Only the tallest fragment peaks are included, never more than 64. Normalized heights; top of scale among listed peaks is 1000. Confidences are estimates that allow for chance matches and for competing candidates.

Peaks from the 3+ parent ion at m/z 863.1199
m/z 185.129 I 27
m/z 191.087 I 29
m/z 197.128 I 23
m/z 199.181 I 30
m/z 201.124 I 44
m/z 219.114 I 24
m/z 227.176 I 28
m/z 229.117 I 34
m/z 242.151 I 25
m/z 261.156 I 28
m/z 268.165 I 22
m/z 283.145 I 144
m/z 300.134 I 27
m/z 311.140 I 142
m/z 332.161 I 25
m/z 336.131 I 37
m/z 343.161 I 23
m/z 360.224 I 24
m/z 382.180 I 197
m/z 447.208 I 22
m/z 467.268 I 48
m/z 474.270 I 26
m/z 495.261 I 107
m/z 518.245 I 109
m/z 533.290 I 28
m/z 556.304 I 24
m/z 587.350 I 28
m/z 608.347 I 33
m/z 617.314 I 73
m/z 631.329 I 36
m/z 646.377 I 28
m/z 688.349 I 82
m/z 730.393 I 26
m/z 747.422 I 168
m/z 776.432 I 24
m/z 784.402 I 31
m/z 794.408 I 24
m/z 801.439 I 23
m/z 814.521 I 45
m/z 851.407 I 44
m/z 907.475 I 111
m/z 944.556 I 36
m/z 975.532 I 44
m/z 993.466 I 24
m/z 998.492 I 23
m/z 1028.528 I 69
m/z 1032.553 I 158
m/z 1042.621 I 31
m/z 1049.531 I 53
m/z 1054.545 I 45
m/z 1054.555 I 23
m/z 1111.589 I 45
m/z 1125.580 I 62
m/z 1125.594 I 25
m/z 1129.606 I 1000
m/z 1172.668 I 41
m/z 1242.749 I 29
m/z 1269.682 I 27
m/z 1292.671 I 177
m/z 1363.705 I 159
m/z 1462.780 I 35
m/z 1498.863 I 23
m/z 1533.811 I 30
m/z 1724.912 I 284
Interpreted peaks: 185.129 (AI internal); 199.181 (II-CO internal); 201.124 (LD-CO internal); 219.114 (FA internal); 227.176 (II internal); 229.117 (LD internal); 242.151 (AVA internal); 268.165 (PGL internal); 283.145 (a2); 311.140 (b2); 332.161 (AYP internal); 382.180 (b3); 447.208 (PAMF internal); 467.268 (a4); 495.261 (b4); 518.245 (PAMFA internal); 533.290 (y4); 556.304 (y10-H2O^2+); 608.347 (b5); 617.314 (PAMFAV internal); 646.377 (y5); 730.393 (y6-NH3); 747.422 (y6); 776.432 (b7); 907.475 (b8); 975.532 (y8); 1032.553 (y9); 1054.545 (b9); 1111.589 (y10-H2O); 1125.580 (b10); 1129.606 (y10); 1292.671 (y11); 1363.705 (y12); 1462.780 (y13); 1533.811 (y14)
Candidates: {"YFAIIPAMFAVAYPGLDTLNIMR": "99%"}
Chemical formula: C123H187N27O30S2 | Monoisotopic mass: 2586.3379 Da | Backbone bonds with an ion: 16 of 22 | From protein: Potassium-transporting ATPase ATP-binding subunit (kdpB1, A0ABY3YXL4)

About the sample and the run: The sample was sourced from Streptomyces rimosus subsp. rimosus. Conditions of this sample: material: cells. Digestion of the proteins employed trypsin. The instrument in this experiment was Q Exactive HF. Fragment peaks have been charge-reduced to 1+ wherever their charge could be determined.